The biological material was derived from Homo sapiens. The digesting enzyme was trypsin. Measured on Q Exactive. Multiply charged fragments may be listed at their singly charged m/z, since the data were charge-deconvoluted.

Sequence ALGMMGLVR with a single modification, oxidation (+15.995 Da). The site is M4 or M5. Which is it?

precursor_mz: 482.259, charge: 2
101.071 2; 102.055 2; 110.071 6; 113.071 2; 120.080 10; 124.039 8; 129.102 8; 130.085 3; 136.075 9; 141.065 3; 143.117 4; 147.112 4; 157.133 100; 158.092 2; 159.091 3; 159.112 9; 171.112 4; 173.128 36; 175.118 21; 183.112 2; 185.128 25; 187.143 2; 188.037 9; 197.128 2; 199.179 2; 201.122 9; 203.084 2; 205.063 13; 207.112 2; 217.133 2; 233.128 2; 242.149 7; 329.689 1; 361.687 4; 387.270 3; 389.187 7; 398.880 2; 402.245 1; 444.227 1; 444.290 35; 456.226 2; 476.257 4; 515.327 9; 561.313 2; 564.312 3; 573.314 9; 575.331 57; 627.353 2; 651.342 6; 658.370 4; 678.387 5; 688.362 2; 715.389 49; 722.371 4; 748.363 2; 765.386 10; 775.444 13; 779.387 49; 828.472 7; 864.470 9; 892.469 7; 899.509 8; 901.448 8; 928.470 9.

The fragment evidence, b4 at 389.187 and y5 at 575.331, agrees with M4 but not with M5. Modification site M4, peptide ALGM(+15.99)MGLVR.

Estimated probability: 99%
Identified fragments: 157.133 (a2); 575.331 (y5); 715.389 (y7-CH4SO); 779.387 (y7); 444.290 (y4); 185.128 (b2); 175.118 (y1); 205.063 (int(GM(+15.99))); 828.472 (y8-CH4SO); 242.149 (b3); 892.469 (y8); 389.187 (b4); 658.370 (y6-CH4SO); 143.117 (int(LG-CO)); 171.112 (int(LG)); 361.687 (y6 2+); 722.371 (y6); 387.270 (y3); 158.092 (y1-NH3); 456.226 (b5-CH4SO); 329.689 (y6-CH4SO 2+)